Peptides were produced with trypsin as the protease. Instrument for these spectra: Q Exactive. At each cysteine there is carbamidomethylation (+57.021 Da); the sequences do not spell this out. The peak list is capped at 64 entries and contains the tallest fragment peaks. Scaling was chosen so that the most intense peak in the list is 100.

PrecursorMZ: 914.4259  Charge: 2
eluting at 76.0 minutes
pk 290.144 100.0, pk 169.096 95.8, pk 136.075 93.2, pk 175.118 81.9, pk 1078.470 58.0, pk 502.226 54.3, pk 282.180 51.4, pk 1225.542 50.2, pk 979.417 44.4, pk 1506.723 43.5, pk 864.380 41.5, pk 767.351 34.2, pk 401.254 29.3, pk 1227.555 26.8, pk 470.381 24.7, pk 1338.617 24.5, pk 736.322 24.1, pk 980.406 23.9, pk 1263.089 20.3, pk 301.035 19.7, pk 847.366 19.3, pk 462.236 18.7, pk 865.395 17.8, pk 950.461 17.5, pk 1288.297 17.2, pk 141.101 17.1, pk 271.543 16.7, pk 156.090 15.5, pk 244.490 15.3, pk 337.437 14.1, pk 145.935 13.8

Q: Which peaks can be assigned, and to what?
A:
136.075	immonium Y
141.101	int. PA-CO
169.096	int. PA
175.118	y1+
282.180	int. PAL
290.144	y2+
502.226	y4+
736.322	y6+
847.366	y7-NH3+
864.380	y7+
979.417	y8+
1078.470	y9+
1225.542	y10+
1338.617	y11+
1506.723	y13+

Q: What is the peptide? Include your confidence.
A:
  TGYPALFVDQAYPDDR	99%

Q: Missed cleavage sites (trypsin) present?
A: No missed cleavages.

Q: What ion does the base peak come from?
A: It is y2+ at m/z 290.144: the last 2 residues (DR), charge 1+.

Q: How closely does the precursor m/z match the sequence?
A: The calculated m/z comes out at 914.4310, for an error of -5.6 ppm.

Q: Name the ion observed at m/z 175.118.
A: m/z: 175.118 | Ion: y1+ | Description: the last residue (R), charge 1+